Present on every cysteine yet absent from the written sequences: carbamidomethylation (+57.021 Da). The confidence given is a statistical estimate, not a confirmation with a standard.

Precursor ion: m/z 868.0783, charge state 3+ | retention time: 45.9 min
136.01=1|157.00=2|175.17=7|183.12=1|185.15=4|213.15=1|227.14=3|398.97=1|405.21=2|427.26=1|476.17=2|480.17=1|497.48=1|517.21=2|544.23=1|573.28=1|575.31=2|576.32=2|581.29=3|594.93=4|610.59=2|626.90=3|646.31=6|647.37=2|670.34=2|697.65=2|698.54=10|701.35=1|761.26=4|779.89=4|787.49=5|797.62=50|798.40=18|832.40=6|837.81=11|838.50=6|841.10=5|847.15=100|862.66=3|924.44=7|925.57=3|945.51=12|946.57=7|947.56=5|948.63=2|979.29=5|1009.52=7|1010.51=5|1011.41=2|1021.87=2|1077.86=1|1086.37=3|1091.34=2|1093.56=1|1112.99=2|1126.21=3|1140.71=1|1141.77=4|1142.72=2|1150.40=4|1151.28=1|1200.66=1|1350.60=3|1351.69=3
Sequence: M[Oxidation]RQEVYADSRPLTDYDETGALR (confidence 99%)
Mods: oxidation on M1 | Chemical formula: C109H172N32O40S | Monoisotopic mass: 2601.2129 Da | Error: +0.1 ppm | Bond coverage: 6 of 21 | Protein: Integral membrane protein (MSMEI_6600, I7GG50) | Location: 215-236 | Organism: Mycolicibacterium smegmatis | Measured neutral mass: 2601.213 Da | Order not shown by the fragments: M1-D8, S9-R10, P11-D14, Y15-D16, T18-L21
Peak labels:
ion	m/z
y1	175.17
y5	517.21
b10 2+	626.90
y6	646.31
y6 isotope	647.37
y14 2+	797.62
y8	924.44
y8 isotope	925.57
b8	1009.52
b8 isotope	1010.51
y12	1350.60
y12 isotope	1351.69

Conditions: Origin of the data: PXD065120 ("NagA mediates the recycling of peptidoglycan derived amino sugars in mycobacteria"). The biological material was derived from Mycolicibacterium smegmatis. The sample: material: whole cells; medium: Middlebrook 7H9; time: mid-exponential phase (OD600 0.8); genotype: wild type. Proteins were cut into peptides with trypsin. Instrument for these spectra: Orbitrap Fusion. Expect fragment mass errors of up to 0.5 m/z.